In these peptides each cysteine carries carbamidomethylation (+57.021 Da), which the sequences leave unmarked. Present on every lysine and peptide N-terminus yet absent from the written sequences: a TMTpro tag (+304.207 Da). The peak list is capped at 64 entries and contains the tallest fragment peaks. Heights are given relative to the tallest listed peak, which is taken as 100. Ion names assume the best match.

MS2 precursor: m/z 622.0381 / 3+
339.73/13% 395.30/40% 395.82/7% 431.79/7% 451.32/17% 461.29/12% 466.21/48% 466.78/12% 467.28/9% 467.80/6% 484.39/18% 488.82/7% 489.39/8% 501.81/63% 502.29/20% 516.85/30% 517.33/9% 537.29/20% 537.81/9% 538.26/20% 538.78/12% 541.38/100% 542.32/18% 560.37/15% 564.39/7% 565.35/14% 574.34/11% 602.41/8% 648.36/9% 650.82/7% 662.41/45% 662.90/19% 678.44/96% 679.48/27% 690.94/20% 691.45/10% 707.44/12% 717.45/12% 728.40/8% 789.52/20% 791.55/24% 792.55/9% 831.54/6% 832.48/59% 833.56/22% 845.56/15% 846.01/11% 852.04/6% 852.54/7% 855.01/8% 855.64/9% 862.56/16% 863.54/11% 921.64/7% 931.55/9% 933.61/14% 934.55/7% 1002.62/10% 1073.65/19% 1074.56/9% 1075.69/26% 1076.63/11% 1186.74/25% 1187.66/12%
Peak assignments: y4 at 484.39; y5 +G at 541.38; y6 +H at 678.44; y6²⁺ at 339.73; y7 +L at 791.55; y8 +A at 862.56; y8²⁺ at 431.79; y9 +A at 933.61; y10²⁺ +V at 516.85; y11²⁺ +D at 574.34; b2 +LA at 489.39; b3 +L at 602.41; b4 +D at 717.45; b5 +D at 832.48; b6 +V at 931.55; b7 +A at 1002.62; b7²⁺ at 501.81; b8 +A at 1073.65; b8²⁺ at 537.29; b9 +L at 1186.74; b10²⁺ +H at 662.41; b11²⁺ +G at 690.94; a2 at 461.29; b6²⁺ or y4-H2O at 466.21; b14²⁺ or y8-NH3 at 845.56; y5+i at 542.32; y6+i at 679.48; y7+i at 792.55; b5+i at 833.56; y8+i at 863.54; y9+i at 934.55; b8+i at 1074.56; b9+i at 1187.66
ID: LALDDVAALHGPLVR, 0.99
Mods: only the fixed ones
Molecular formula: C78[13C]7H143N21[15N]2O23
Calculated monoisotopic mass: 1863.0903 Da
Matched intensity: 68%
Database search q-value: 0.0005
Protein: Amine oxidase (IL4I1, F6PJF4)
Position in protein: 440-454
Neutral mass: 1863.092 Da

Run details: Sample origin: Macaca mulatta. Sample details: run type: fraction series; material: seminal fluid; mixed conditions: pre-THC, moderate THC, heavy THC and post-discontinuation samples plus pooled reference. Digestion protease: trypsin. The experiment used Orbitrap Fusion as its mass spectrometer. Fragment m/z values are accurate only to about 0.5.